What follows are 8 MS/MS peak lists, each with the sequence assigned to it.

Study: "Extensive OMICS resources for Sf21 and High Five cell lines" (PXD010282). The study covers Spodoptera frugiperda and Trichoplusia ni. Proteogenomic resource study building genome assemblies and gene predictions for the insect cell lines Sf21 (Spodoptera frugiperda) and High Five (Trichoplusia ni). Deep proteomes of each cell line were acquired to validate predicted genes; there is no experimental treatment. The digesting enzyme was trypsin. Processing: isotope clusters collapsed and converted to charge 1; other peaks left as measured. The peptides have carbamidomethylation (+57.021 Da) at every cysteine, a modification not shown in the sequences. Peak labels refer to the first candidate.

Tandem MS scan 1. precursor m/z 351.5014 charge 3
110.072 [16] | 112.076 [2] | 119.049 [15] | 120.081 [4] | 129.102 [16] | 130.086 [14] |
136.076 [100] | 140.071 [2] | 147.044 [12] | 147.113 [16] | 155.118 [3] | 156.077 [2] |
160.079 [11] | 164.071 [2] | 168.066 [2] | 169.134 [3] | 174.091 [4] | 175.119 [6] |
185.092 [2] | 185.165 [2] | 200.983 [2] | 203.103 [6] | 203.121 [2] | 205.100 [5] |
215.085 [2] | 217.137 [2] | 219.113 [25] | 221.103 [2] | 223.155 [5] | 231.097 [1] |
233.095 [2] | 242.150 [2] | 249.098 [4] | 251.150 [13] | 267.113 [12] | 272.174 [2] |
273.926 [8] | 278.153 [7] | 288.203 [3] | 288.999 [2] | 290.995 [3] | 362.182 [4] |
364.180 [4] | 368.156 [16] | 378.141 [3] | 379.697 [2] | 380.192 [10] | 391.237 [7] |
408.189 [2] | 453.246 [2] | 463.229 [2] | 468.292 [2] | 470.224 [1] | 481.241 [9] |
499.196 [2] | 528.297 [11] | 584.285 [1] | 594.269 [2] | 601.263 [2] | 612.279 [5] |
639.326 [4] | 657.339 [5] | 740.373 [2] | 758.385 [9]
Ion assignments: y1 = 147.113; y2 = 278.153; y3 = 391.237; y4 = 528.297; y5 = 657.339; y6 = 758.385; y6^2 = 379.697; y1-H2O = 129.102; y1-NH3 = 130.086; y5-H2O = 639.326; y6-H2O = 740.373; a2 = 267.113; internal-TE-CO = 203.103; internal-MT-CO = 205.100; internal-MT-H2O = 215.085; internal-HL-CO = 223.155; internal-TE = 231.097; internal-MT = 233.095; internal-HL = 251.150; internal-EHL-H2O = 362.182; internal-TEH = 368.156; internal-EHL = 380.192; internal-TEHL = 481.241; internal-MTEH = 499.196; imm. H = 110.072; imm. Y = 136.076
Peptide: YMTEHLMK
P(correct): 0.99
Error: -0.7 ppm
Explained intensity: 66%
Bond coverage: 6 of 7
Precursor neutral mass: 1051.482 Da

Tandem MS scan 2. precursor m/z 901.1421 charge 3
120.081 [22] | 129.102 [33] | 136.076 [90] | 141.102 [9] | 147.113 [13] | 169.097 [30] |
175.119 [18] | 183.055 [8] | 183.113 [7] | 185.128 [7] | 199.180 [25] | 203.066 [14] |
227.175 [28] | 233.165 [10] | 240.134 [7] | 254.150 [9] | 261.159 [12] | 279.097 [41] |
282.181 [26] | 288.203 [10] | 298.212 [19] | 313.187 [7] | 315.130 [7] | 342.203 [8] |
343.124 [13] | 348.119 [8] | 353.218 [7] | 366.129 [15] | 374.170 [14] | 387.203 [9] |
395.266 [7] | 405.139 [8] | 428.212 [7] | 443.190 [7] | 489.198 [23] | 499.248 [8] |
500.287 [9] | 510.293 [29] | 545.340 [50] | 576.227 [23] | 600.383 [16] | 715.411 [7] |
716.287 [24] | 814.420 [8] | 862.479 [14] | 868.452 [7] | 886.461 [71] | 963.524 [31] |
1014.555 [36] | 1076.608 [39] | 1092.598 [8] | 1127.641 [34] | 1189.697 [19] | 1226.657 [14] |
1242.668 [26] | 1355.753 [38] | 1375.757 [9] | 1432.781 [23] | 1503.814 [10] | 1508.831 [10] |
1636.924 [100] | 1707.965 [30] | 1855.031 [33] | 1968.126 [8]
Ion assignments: y1 = 147.113; y4 = 545.340; y7 = 886.461; y8 = 1014.555; y9 = 1127.641; y10 = 1242.668; y11 = 1355.753; y14 = 1636.924; y15 = 1707.965; y16 = 1855.031; y17 = 1968.126; b3 = 374.170; b4 = 489.198; b5 = 576.227; y1-H2O = 129.102; y7-H2O = 868.452; b7-H2O = 716.287; a2 = 183.113; internal-AP-CO = 141.102; internal-AP = 169.097; internal-AI = 185.128; internal-IL-CO = 199.180; internal-DS = 203.066; internal-IL = 227.175; internal-IF-CO = 233.165; internal-APA = 240.134; internal-IF = 261.159; internal-YD = 279.097; internal-PAI = 282.181; internal-AIL = 298.212; internal-ILD = 342.203; internal-YDS-H2O = 348.119; internal-APAI = 353.218; internal-YDS = 366.129; internal-FAPA = 387.203; internal-PAIL = 395.266; internal-PAILD = 510.293; imm. F = 120.081; imm. Y = 136.076
Peptide: [Gln->pyro-Glu]-QVYDSGTIFAPAILDIKPEDLREK
P(correct): 0.99
Error: +1.3 ppm
Explained intensity: 76%
Bond coverage: 14 of 23
Precursor neutral mass: 2700.404 Da

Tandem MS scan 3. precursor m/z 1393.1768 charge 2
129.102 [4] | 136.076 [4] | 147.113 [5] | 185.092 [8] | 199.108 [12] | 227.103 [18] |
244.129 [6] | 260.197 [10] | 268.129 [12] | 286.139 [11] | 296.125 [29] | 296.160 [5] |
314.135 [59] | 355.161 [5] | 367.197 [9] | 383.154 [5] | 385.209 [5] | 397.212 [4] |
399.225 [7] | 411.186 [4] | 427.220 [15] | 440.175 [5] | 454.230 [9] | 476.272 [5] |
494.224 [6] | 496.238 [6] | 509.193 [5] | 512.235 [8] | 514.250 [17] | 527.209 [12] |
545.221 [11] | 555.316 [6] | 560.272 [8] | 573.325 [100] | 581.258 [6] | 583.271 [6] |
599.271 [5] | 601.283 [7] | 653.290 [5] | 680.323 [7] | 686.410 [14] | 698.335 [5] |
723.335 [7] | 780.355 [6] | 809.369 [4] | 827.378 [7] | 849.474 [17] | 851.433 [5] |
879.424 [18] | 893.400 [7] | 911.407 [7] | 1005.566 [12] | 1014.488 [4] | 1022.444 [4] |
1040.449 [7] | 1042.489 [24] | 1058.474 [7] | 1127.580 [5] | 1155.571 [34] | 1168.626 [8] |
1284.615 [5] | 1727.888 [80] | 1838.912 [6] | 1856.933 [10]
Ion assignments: y1 = 147.113; y2 = 260.197; y4 = 476.272; y5 = 573.325; y6 = 686.410; y7 = 849.474; y9 = 1005.566; y10 = 1168.626; y15 = 1727.888; y16 = 1856.933; b6 = 545.221; b11 = 1058.474; y1-H2O = 129.102; y5-H2O = 555.316; y16-H2O = 1838.912; y21-H2O^2 = 1155.571; b5-H2O = 440.175; b6-H2O = 527.209; b10-H2O = 911.407; b11-H2O = 1040.449; internal-SP = 185.092; internal-PT = 199.108; internal-PE = 227.103; internal-SPT-H2O = 268.129; internal-SPT = 286.139; internal-SPE-H2O = 296.125; internal-PPT = 296.160; internal-SPE = 314.135; internal-PTSV = 385.209; internal-PESP = 411.186; internal-IPSE = 427.220; internal-PESPT = 512.235; internal-PTSVE = 514.250; internal-PPTTY = 560.272; internal-PESPTS = 599.271; internal-PPTTYY = 723.335; imm. Y = 136.076
Peptide: SGSPESPTSVEPPTTYYGVYIPSEIK
P(correct): 0.90
Error: +0.3 ppm
Explained intensity: 76%
Bond coverage: 11 of 25
Precursor neutral mass: 2784.339 Da

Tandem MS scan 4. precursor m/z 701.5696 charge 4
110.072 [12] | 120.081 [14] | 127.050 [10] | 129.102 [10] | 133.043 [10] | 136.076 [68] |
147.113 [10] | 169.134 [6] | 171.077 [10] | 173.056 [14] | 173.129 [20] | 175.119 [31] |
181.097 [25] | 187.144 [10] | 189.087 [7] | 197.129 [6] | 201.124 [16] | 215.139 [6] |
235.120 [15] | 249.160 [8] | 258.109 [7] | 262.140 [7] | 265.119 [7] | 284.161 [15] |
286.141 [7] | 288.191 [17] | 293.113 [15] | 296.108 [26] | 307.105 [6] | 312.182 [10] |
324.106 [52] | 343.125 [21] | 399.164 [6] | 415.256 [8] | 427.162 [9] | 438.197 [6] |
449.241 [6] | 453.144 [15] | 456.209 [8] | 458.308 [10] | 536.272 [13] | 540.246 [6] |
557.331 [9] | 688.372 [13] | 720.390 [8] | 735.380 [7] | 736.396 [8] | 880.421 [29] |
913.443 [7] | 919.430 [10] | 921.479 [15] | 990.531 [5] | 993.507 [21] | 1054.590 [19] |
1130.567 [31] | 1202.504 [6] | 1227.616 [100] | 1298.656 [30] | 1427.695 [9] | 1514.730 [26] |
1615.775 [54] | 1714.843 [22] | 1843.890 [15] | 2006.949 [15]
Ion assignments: y1 = 175.119; y2 = 312.182; y3 = 449.241; y4 = 536.272; y6 = 720.390; y7 = 880.421; y8 = 993.507; y9 = 1130.567; y10 = 1227.616; y11 = 1298.656; y12 = 1427.695; y13 = 1514.730; y14 = 1615.775; y15 = 1714.843; y16 = 1843.890; y17 = 2006.949; b2 = 173.056; y16-H2O^2 = 913.443; b4-H2O = 343.125; b5-H2O = 456.209; internal-ST-H2O = 171.077; internal-VT-CO = 173.129; internal-TI-CO = 187.144; internal-ST = 189.087; internal-TI-H2O = 197.129; internal-VT = 201.124; internal-TI = 215.139; internal-PH = 235.120; internal-YE-CO = 265.119; internal-YE = 293.113; internal-CYE = 453.144; imm. H = 110.072; imm. C(cam) = 133.043; imm. Y = 136.076
Peptide: GDSTIYCYEVTSEAPHLCALSHHR
P(correct): 0.99
Error: +0.1 ppm
Explained intensity: 66%
Bond coverage: 17 of 23
Precursor neutral mass: 2802.249 Da

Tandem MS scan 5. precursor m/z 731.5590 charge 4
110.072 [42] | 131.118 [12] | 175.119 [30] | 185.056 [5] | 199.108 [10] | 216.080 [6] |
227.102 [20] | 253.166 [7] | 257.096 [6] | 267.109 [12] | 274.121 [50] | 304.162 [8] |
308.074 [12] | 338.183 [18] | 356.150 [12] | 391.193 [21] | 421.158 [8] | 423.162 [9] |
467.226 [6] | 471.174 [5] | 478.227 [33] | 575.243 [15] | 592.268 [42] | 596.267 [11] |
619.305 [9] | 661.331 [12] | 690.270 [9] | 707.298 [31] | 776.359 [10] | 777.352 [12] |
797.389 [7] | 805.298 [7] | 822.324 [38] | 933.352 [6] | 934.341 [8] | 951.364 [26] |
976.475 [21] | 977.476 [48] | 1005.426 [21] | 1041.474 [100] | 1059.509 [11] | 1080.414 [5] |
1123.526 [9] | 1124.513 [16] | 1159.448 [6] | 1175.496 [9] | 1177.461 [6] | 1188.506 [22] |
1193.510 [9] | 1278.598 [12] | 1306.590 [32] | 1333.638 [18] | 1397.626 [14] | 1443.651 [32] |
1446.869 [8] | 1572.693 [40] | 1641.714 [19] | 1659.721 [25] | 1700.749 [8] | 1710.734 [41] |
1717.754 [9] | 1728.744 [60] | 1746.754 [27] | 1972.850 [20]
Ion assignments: y1 = 175.119; y2 = 304.162; y3 = 391.193; y4 = 478.227; y5 = 592.268; y6 = 707.298; y7 = 822.324; y8 = 951.364; y9 = 1080.414; y10 = 1177.461; b5 = 661.331; b6 = 776.359; b8 = 1005.426; b10 = 1193.510; b11 = 1306.590; b12 = 1443.651; b13 = 1572.693; b14 = 1659.721; b15 = 1746.754; b17 = 1972.850; y5-NH3 = 575.243; y6-NH3 = 690.270; y7-NH3 = 805.298; y8-H2O = 933.352; y8-NH3 = 934.341; y10-H2O = 1159.448; b2-NH3 = 253.166; b10-H2O = 1175.496; b14-H2O = 1641.714; b15-H2O = 1728.744; a11 = 1278.598; internal-PE-CO = 199.108; internal-PE = 227.102; internal-HE = 267.109; internal-IHES = 467.226; internal-PEED = 471.174; imm. H = 110.072
Peptide: IRFEDDNDSTIHESSPEEDDNSSER
P(correct): 0.99
Error: +1.5 ppm
Explained intensity: 59%
Bond coverage: 18 of 24
Precursor neutral mass: 2922.207 Da

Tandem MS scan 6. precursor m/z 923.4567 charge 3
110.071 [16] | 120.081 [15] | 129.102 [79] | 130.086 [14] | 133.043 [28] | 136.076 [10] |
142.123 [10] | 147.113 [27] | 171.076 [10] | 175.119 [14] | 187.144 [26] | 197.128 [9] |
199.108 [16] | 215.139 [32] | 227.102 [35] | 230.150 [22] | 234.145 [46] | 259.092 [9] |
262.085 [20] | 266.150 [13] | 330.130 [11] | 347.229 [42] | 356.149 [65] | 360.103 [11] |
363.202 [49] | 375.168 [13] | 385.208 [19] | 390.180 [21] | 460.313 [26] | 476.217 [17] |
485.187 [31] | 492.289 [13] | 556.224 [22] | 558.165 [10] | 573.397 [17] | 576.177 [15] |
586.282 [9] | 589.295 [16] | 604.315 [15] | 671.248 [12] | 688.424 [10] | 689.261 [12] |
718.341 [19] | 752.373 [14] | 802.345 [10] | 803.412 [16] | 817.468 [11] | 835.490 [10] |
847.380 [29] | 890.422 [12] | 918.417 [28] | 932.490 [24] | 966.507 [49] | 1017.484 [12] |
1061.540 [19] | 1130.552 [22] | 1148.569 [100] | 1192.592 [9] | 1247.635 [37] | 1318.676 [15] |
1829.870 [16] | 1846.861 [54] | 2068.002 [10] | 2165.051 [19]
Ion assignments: y1 = 147.113; y2 = 234.145; y3 = 347.229; y4 = 460.313; y5 = 573.397; y6 = 688.424; y7 = 817.468; y8 = 932.490; y9 = 1061.540; y10 = 1148.569; y11 = 1247.635; y12 = 1318.676; y19 = 2068.002; y20 = 2165.051; b2 = 215.139; b3 = 375.168; b4 = 476.217; b5 = 604.315; b9 = 966.507; b11 = 1192.592; y1-H2O = 129.102; y1-NH3 = 130.086; y10-H2O = 1130.552; b2-H2O = 197.128; a2 = 187.144; internal-PE-CO = 199.108; internal-PE = 227.102; internal-TK = 230.150; internal-EE = 259.092; internal-TC = 262.085; internal-PPA = 266.150; internal-EEA = 330.130; internal-DED = 360.103; internal-PPPA = 363.202; internal-CTK = 390.180; internal-PEEE = 485.187; internal-PEEEA = 556.224; internal-PPPAPE = 589.295; imm. C(cam) = 133.043
Peptide: LTCTKPPPAPEEEAVSEDEDLLLSK
P(correct): 0.99
Error: +0.3 ppm
Explained intensity: 69%
Bond coverage: 19 of 24
Precursor neutral mass: 2767.348 Da

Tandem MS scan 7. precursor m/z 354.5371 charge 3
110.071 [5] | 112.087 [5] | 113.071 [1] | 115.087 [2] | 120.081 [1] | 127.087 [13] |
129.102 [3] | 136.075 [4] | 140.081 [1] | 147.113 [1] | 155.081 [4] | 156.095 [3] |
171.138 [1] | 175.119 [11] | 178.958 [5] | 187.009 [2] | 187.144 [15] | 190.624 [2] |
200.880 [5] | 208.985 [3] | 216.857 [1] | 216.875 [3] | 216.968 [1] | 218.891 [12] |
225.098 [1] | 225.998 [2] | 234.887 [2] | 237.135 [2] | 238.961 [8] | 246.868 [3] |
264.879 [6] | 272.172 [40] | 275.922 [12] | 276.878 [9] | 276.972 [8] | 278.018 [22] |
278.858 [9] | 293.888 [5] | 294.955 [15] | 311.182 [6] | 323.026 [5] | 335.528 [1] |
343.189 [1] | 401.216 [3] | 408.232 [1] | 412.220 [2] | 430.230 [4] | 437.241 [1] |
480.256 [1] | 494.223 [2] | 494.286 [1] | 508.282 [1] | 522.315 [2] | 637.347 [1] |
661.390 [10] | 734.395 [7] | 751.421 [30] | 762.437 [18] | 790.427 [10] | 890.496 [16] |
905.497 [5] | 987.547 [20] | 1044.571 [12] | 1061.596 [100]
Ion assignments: y1 = 175.119; y2 = 272.172; y3 = 401.216; y6 = 751.421; y8^3 = 335.528; b2 = 155.081; b3 = 311.182; b3^2 = 156.095; b4 = 408.232; b6 = 661.390; b7 = 790.427; y5-NH3 = 637.347; y6-NH3 = 734.395; y7-NH3 = 890.496; y8-NH3 = 987.547; a2 = 127.087; a7 = 762.437; p = 1061.596; internal-PPRE = 480.256; imm. R-NH3 = 112.087
Peptide: GPRPPREPR
P(correct): 0.99
Error: +0.4 ppm
Explained intensity: 59%
Bond coverage: 7 of 8
Precursor neutral mass: 1060.589 Da

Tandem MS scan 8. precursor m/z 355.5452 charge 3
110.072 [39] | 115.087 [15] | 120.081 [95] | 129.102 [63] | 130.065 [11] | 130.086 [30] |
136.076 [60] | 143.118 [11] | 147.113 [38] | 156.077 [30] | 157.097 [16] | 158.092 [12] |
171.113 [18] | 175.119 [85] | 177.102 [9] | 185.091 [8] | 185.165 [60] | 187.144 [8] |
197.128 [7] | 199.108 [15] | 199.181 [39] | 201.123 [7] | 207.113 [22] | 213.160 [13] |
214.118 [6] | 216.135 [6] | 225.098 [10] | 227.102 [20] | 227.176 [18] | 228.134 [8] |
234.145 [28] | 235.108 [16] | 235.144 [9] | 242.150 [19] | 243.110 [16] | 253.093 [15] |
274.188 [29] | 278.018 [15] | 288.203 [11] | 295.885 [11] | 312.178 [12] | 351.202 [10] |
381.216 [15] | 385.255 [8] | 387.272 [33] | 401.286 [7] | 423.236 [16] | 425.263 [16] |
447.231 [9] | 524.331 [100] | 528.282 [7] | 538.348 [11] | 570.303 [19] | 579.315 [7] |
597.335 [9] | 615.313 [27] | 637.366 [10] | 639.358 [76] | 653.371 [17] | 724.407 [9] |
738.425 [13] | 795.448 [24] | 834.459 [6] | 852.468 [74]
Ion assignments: y1 = 175.119; y2 = 274.188; y3 = 387.272; y4 = 524.331; y5 = 639.358; y6 = 738.425; y7 = 795.448; y8 = 852.468; b2 = 213.160; y1-NH3 = 158.092; y8-H2O = 834.459; a2 = 185.165; internal-GGV = 214.118; internal-LGG = 228.134; imm. H = 110.072
Peptide: VLGGVDHIVR
P(correct): 0.99
Error: -0.1 ppm
Explained intensity: 39%
Bond coverage: 8 of 9
Precursor neutral mass: 1063.614 Da